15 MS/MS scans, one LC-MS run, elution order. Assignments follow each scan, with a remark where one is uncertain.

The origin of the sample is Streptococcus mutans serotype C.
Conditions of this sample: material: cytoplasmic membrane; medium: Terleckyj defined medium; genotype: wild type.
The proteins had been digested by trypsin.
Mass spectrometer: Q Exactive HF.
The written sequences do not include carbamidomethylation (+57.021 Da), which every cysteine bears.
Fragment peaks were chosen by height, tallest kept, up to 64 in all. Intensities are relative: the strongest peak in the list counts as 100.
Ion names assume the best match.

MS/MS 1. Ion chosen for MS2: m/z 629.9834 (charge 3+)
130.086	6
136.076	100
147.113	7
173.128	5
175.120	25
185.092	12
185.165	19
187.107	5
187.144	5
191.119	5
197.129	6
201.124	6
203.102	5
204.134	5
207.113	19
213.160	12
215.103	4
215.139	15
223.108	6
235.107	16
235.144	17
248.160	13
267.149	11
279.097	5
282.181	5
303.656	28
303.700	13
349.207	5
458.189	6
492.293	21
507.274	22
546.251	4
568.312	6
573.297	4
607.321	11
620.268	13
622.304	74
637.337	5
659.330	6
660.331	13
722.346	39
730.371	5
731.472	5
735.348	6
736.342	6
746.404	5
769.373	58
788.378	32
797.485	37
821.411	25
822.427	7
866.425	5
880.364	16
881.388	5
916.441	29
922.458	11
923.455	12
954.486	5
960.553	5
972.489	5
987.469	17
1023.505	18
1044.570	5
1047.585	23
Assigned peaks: 147.113: y1, 248.160: y2, 349.207: y3, 507.274: y5, 622.304: y6, 769.373: y7, 916.441: y8, 987.469: y9, 788.378: b7, 972.489: b9, 130.086: y1-NH3, 568.312: b5-H2O, 954.486: b9-H2O, 215.139: a2
Possible sequences:
1. EIKTNSDLAFFN(deam)GTTTK [99%]
Modifications: deamidation on N12 | Theoretical neutral mass: 1886.9262 Da

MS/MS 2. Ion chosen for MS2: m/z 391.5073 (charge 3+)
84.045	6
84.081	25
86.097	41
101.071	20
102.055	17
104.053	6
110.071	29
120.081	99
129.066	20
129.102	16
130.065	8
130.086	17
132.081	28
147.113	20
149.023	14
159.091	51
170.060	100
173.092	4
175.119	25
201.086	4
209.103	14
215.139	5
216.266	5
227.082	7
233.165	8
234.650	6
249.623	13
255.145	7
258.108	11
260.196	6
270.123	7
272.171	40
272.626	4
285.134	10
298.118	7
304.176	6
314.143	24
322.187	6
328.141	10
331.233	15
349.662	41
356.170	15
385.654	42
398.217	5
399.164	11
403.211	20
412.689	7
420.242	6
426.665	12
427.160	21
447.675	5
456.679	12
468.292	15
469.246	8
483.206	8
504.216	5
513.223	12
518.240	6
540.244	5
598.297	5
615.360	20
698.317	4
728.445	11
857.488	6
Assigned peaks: 175.119: y1, 272.171: y2, 403.211: y3, 518.240: y4, 456.679: y8^2+, 513.223: y9^2+, 255.145: y2-NH3, 447.675: y8-H2O^2+, 504.216: y9-H2O^2+, 233.165: a2, 86.097: imm. L/I, 104.053: imm. M, 120.081: imm. F
Possible sequences:
1. FLGGIEDMPR and a calcium ion in place of two protons (+37.947 Da), position not fixed by the fragments [90%]

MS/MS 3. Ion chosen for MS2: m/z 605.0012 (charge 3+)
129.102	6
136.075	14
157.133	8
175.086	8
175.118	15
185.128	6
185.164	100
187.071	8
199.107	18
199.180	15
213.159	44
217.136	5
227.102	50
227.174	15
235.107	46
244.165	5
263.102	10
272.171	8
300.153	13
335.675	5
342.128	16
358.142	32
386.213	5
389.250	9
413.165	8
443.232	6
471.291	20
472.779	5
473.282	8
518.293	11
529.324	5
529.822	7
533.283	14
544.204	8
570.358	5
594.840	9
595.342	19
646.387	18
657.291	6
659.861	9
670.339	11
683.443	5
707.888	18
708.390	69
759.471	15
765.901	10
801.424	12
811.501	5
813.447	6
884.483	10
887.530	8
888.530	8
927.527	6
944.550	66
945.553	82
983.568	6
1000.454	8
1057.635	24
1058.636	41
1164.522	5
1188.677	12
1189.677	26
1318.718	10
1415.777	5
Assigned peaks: 175.118: y1, 389.250: y3, 518.293: y4, 646.387: y5, 759.471: y6, 887.530: y7, 944.550: y8, 472.779: y8^2+, 1057.635: y9, 529.324: y9^2+, 1188.677: y10, 594.840: y10^2+, 707.888: y12^2+, 213.159: b2, 927.527: y8-NH3, 185.164: a2, 300.153: internal-LAD, 342.128: internal-DPE, 358.142: internal-PEM, 413.165: internal-ADPE, 888.530: y7 M+1
Possible sequences:
1. VLADPEMIGQIKETIR [99%]
Modifications: none | Theoretical neutral mass: 1811.9815 Da | Specificity: one end was not made by the enzyme

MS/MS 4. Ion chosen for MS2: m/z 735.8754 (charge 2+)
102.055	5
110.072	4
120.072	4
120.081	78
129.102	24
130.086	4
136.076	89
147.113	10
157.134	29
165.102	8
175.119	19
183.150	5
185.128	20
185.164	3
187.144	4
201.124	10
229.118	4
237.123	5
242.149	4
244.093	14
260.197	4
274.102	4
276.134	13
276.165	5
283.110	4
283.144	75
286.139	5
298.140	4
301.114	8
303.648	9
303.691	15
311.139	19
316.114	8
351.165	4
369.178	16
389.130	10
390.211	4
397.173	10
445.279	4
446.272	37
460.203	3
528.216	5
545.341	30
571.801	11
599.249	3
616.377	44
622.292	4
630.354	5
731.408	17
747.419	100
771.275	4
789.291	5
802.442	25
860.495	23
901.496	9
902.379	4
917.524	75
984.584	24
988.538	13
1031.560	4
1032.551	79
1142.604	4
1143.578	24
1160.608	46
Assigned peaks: 175.119: y1, 276.165: y2, 446.272: y4, 545.341: y5, 616.377: y6, 747.419: y7, 860.495: y8, 917.524: y9, 1032.551: y10, 1160.608: y11, 311.139: b2, 1142.604: y11-H2O, 1143.578: y11-NH3, 571.801: y11-H2O^2+, 283.144: a2, 244.093: internal-QN(deam), 276.134: internal-FQ, 286.139: internal-N(deam)GI, 301.114: internal-QN(deam)G, 120.081: imm. F, 136.076: imm. Y
Possible sequences:
1. YFQN(deam)GIMAVGLTR [99%]
Modifications: deamidation on N4 | Theoretical neutral mass: 1469.7337 Da

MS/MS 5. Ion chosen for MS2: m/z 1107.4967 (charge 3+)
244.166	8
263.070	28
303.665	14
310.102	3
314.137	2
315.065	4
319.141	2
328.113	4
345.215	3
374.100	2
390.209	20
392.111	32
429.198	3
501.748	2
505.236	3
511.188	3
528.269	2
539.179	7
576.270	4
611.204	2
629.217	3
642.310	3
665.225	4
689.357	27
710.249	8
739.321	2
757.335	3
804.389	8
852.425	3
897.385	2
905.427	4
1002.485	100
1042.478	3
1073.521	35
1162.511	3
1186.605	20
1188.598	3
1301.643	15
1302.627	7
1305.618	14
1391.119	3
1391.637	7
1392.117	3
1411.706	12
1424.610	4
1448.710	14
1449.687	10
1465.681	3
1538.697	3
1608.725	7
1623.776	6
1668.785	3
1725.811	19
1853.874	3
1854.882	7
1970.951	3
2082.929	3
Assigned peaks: 390.209: y3, 505.236: y4, 576.270: y5, 689.357: y6, 804.389: y7, 905.427: y8, 1002.485: y9, 501.748: y9^2+, 1073.521: y10, 1186.605: y11, 1301.643: y12, 1448.710: y13, 1668.785: y15, 1725.811: y16, 1305.618: y24^2+, 263.070: b2, 392.111: b3, 539.179: b4, 710.249: b6, 642.310: y12-H2O^2+, 328.113: b3-CH4SO, 374.100: b3-H2O, 511.188: a4, 314.137: internal-PTD, 319.141: internal-FGN, 429.198: internal-PTTE, 528.269: internal-PTTEV
Possible sequences:
1. M(ox)DEFGNPTTEVNDKGGYFDLAPTDLADNTR via the M+1 peak [90%]
2. M(ox)DEFGNPTTEVN(deam)DKGGYFDLAPTDLADNTR [10%]
Modifications: oxidation on M1 | Theoretical neutral mass: 3318.4623 Da

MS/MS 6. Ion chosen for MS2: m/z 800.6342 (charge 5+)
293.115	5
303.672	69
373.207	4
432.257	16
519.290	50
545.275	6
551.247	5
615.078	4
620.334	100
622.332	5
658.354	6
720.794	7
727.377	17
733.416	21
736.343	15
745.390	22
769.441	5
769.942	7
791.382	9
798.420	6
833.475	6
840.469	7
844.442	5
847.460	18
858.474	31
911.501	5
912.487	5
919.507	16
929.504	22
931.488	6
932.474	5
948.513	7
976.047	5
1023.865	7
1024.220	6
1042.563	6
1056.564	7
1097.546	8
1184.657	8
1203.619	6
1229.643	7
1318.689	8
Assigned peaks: 432.257: y4, 519.290: y5, 620.334: y6, 733.416: y7, 847.460: y8, 948.513: y9, 1318.689: y13, 1023.865: y29^3+, 545.275: b5, 658.354: b6, 745.390: b7, 858.474: b8, 929.504: b9, 932.474: b18^2+, 931.488: y9-NH3, 727.377: b7-H2O, 840.469: b8-H2O, 911.501: b9-H2O, 912.487: b9-NH3
Possible sequences:
1. MGIKDISIAPSSIANVHEPLIDHIKN(deam)GVVTNITSSGLR via the M+1 peak [85%]
Modifications: deamidation on N26 | Theoretical neutral mass: 3997.1307 Da

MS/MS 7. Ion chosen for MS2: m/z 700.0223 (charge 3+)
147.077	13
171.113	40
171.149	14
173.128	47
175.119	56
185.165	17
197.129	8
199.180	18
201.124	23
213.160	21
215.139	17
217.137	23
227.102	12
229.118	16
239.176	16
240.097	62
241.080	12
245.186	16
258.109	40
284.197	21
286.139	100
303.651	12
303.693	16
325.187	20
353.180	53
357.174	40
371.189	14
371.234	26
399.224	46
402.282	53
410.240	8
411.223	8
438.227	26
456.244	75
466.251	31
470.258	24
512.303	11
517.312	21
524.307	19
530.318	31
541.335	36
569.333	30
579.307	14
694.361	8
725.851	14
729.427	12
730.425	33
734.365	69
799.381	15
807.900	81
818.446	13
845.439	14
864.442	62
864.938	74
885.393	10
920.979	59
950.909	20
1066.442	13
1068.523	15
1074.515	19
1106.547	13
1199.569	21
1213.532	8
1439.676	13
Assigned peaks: 175.119: y1, 402.282: y3, 517.312: y4, 730.425: y6, 845.439: y7, 734.365: y12^2+, 807.900: y13^2+, 864.442: y14^2+, 920.979: y15^2+, 258.109: b2, 371.189: b3, 1106.547: b9, 725.851: y12-NH3^2+, 799.381: y13-NH3^2+, 240.097: b2-H2O, 241.080: b2-NH3, 353.180: b3-H2O, 864.938: y14^2+ M+1
Possible sequences:
1. EQLIFPEINFDNVDKVR + a sodium ion in place of a proton (+21.982 Da) (site open) [90%]

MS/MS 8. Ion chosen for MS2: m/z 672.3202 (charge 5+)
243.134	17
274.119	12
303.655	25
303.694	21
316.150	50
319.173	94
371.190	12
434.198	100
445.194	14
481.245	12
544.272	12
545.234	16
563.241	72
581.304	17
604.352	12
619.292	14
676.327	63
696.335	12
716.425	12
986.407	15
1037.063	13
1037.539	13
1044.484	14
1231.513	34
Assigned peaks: 319.173: y3, 434.198: y4, 563.241: y5, 676.327: y6, 1231.513: y10, 545.234: y5-H2O, 243.134: internal-IE, 316.150: internal-LSD, 445.194: internal-SDIE
Possible sequences:
1. TALSDIEVIHKDVEGAFYHMNYM(ox)LEDGSR via the M+1 peak [45%]
2. TALSDIEVIHKDVEGAFYHM(ox)NYMLEDGSR via the M+1 peak [15%]

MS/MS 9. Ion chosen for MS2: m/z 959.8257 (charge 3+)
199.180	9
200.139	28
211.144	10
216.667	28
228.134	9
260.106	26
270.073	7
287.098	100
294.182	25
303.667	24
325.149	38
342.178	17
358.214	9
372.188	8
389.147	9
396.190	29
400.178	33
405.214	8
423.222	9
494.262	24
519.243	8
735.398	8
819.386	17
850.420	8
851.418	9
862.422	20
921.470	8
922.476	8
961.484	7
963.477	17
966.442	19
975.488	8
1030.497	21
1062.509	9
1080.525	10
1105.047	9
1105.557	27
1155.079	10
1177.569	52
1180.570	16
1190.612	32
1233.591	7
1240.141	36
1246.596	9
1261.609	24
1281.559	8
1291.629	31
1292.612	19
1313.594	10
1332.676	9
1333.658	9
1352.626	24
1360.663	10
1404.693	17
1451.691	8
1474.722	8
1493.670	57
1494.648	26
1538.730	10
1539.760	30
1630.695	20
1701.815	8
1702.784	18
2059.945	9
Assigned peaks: no assignments
Possible sequences: not identified

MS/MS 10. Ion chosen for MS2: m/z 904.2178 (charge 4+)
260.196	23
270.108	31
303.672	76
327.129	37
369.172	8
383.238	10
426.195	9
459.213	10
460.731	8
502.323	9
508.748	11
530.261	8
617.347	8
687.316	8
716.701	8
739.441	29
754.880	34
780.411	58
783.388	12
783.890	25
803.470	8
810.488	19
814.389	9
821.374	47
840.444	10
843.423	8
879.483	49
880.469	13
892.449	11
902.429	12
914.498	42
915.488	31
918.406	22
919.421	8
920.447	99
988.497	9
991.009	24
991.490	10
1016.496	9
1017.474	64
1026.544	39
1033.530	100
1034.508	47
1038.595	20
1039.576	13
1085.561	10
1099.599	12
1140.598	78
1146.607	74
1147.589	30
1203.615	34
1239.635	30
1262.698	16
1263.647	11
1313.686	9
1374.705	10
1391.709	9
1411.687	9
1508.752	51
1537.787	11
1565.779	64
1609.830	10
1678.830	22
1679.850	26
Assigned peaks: 260.196: y2, 914.498: y7, 1099.599: y9, 1262.698: y10, 1537.787: y12, 1679.850: y14, 840.444: y14^2+, 1034.508: b9, 918.406: b8-NH3, 459.213: b8-H2O^2+, 1016.496: b9-H2O, 1017.474: b9-NH3, 508.748: b9-H2O^2+, 1313.686: b12-H2O, 843.423: b16-H2O^2+
Possible sequences:
1. QLANNQHEVPTVGMIATQAAFQYGKPWLEELK via the M+2 peak [50%]

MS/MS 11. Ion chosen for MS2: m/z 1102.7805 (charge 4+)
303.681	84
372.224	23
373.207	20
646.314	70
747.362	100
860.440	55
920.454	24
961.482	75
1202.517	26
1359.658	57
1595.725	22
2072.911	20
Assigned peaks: 646.314: y7, 747.362: y8, 860.440: y9, 961.482: y10, 1595.725: y16, 920.454: b8, 373.207: internal-TLTG
Possible sequences:
1. YITVENLSYQYDAEPVLEGVNYHLDSGEFVTLTGENGAAK via the M+2 peak [30%]
2. YITVENLSYQYDAEPVLEGVN(deam)YHLDSGEFVTLTGENGAAK via the M+1 peak [25%]

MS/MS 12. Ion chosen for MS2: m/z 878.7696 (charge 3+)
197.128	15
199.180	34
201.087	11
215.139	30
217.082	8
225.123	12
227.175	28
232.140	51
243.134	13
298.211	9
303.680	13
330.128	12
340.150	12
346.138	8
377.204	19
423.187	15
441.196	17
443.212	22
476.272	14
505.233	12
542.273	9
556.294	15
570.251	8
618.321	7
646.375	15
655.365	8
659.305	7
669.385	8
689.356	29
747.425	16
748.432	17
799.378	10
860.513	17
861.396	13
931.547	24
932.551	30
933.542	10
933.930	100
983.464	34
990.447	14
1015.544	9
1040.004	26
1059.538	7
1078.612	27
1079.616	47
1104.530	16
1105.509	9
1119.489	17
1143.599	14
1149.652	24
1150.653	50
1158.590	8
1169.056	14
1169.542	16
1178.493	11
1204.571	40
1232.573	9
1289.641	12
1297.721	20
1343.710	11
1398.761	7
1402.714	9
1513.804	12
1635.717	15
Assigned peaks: 232.140: y2, 505.233: y5, 618.321: y6, 689.356: y7, 861.396: y9, 990.447: y10, 1119.489: y11, 1232.573: y12, 933.930: y18^2+, 983.464: y19^2+, 1040.004: y20^2+, 1104.530: y21^2+, 1169.056: y22^2+, 1204.571: y23^2+, 227.175: b2, 298.211: b3, 556.294: b5, 669.385: b6, 1059.538: b10, 1158.590: b11, 1289.641: b12, 1402.714: b13, 199.180: a2, 197.128: internal-VP, 201.087: internal-AE, 215.139: internal-EL-CO, 225.123: internal-EL-H2O, 243.134: internal-EL, 330.128: internal-AEE, 443.212: internal-LAEE
Possible sequences:
1. ILAEELVPGDVMLIEEGDAISADGR with a sodium ion in place of a proton (+21.982 Da) (unlocalised) [90%]

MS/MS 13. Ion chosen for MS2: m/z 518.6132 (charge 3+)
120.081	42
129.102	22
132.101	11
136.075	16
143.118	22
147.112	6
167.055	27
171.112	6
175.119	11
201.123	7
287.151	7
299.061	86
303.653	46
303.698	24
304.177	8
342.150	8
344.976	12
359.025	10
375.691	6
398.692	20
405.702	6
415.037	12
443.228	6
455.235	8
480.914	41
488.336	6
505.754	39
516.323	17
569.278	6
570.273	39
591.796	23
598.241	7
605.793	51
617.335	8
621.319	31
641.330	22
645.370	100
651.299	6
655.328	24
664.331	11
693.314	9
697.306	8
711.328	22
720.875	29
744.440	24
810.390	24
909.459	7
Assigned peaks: 132.101: y1, 711.328: y6, 810.390: y7, 909.459: y8, 304.177: b2, 516.323: b4, 645.370: b5, 744.440: b6, 505.754: b8^2+, 570.273: b9^2+, 605.793: b10^2+, 655.328: b11^2+, 693.314: y6-H2O, 287.151: b2-NH3, 488.336: a4, 143.118: internal-AV-CO, 171.112: internal-AV, 120.081: imm. F
Possible sequences:
1. FRLVEVVEEAVII plus a calcium ion in place of two protons (+37.947 Da), site not determined [90%]

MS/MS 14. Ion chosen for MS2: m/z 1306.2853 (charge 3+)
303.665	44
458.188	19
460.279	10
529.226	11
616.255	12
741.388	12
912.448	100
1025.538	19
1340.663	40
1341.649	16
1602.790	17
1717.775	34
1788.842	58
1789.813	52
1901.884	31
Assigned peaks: 460.279: y4, 741.388: y7, 912.448: y9, 1025.538: y10, 1340.663: y13, 1602.790: y15, 1717.775: y16, 1788.842: y17, 1901.884: y36^2+, 458.188: b4, 529.226: b5, 616.255: b6
Possible sequences:
1. LDNDASIDWALGVMNEGNVIADFDSDLIGNGSHAELK via the M+1 peak [85%]
Modifications: none | Theoretical neutral mass: 3914.8269 Da

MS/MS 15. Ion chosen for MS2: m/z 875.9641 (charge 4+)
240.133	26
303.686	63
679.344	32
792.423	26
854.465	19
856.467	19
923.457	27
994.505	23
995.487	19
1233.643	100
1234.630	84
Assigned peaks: 679.344: y6, 792.423: y7, 923.457: y8, 994.505: y9, 1233.643: y12, 854.465: b9, 240.133: internal-PAA
Possible sequences:
1. ANLKAEGVAVSDDIQVGIMIEIPAAAMLADQFAK via the M+1 peak [60%]